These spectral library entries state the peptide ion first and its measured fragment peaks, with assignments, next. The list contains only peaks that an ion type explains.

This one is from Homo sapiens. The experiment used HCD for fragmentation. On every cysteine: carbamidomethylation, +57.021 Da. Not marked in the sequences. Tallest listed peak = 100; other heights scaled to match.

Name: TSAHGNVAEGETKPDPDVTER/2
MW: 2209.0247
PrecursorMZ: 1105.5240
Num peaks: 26
110.072 13 Imm-H
175.120 14 y1
369.189 8 a4
397.185 13 b4
405.211 5 y3
408.200 3 internal-HGNV
454.207 5 b5
504.280 25 y4
568.250 15 b6
639.323 5 a7
649.309 4 b7-H2O
667.319 15 b7
716.362 100 y6
738.356 5 b8
867.402 11 b9
928.444 22 y8
975.967 8 y18²⁺
1053.464 6 b11
1056.541 4 y9
1096.521 4 precursor-H2O²⁺
1157.587 9 y10
1282.599 6 b13
1343.647 13 y12
1472.691 5 y13
1494.691 11 b15
1543.734 10 y14
P(correct): 99%

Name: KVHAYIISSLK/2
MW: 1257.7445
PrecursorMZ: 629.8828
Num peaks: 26
110.072 38 Imm-H
129.103 67 y1-H2O
130.087 21 y1-NH3
136.076 29 Imm-Y
147.113 36 y1
181.109 8 internal-HA-CO
209.104 35 internal-HA
237.136 10 internal-VH
260.198 8 y2
347.220 12 b3-H2O
365.231 9 b3
372.168 7 internal-HAY
434.263 18 y4
436.269 7 b4
485.253 10 internal-HAYI
516.300 100 y9²⁺
547.346 14 y5
565.834 9 y10²⁺
660.432 13 y6
712.417 16 b6
823.495 49 y7
894.532 62 y8
981.556 8 b9-H2O
999.564 9 b9
1031.591 33 y9
1130.662 11 y10
P(correct): 99%

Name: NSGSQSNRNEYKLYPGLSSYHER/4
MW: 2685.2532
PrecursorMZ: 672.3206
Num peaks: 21
136.076 33 Imm-Y
155.082 11 internal-PG
174.087 40 a2
175.119 25 y1
202.082 42 b2
304.161 17 y2
346.164 6 y5²⁺
389.677 16 y6²⁺
441.220 41 y3
523.256 50 y9²⁺
563.260 7 internal-RNEY
604.282 34 y4
668.066 28 precursor-NH3⁴⁺
668.318 30 precursor-NH3⁴⁺ M+1
691.315 53 y5
778.349 79 y6
829.068 16 y21³⁺
829.400 33 y21³⁺ M+1
891.432 15 y7
1045.506 100 y9
1074.462 7 b10
P(correct): 99%